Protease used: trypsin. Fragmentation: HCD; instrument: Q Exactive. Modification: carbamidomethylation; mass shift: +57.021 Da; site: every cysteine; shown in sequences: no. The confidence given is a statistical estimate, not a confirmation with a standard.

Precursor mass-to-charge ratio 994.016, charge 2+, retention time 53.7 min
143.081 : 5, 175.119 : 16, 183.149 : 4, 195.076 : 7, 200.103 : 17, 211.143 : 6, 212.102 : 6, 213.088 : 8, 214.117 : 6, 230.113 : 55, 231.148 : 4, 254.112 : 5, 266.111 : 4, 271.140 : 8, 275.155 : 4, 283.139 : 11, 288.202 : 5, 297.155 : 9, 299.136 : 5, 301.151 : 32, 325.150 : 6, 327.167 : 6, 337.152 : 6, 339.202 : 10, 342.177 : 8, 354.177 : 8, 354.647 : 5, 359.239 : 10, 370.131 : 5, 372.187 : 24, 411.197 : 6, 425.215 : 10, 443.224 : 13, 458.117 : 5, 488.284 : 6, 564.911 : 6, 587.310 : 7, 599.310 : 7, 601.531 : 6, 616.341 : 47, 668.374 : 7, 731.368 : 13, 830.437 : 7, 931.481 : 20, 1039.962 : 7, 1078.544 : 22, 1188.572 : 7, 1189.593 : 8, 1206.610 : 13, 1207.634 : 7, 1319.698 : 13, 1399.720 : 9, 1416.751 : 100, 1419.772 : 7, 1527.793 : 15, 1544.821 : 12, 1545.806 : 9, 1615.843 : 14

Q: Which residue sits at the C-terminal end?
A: R, that is, arginine.

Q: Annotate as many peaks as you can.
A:
mz,ion
175.119,y1
288.202,y2
359.239,y3
488.284,y4
616.341,y5
731.368,y6
830.437,y7
931.481,y8
1078.544,y9
1206.610,y10
1319.698,y11
1416.751,y12
1615.843,y14
230.113,b2
301.151,b3
372.187,b4
443.224,b5
599.310,y5-NH3
1189.593,y10-NH3
1399.720,y12-NH3
1527.793,y13-NH3
212.102,b2-H2O
213.088,b2-NH3
283.139,b3-H2O
354.177,b4-H2O
425.215,b5-H2O
143.081,int. AA
183.149,int. PI-CO
200.103,int. QA
211.143,int. PI
214.117,int. AAA
271.140,int. QAA
297.155,int. AQP
339.202,int. QPI
342.177,int. QAAA

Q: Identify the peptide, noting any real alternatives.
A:
#1 TQAAAQPIQFTVDQEALR (0.99)

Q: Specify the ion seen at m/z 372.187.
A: The ion b4 accounts for m/z 372.187: the first 4 residues (TQAA), charge 1+.

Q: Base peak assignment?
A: The peak at m/z 1416.751 comes from y12, that is, the last 12 residues (PIQFTVDQEALR), charge 1+.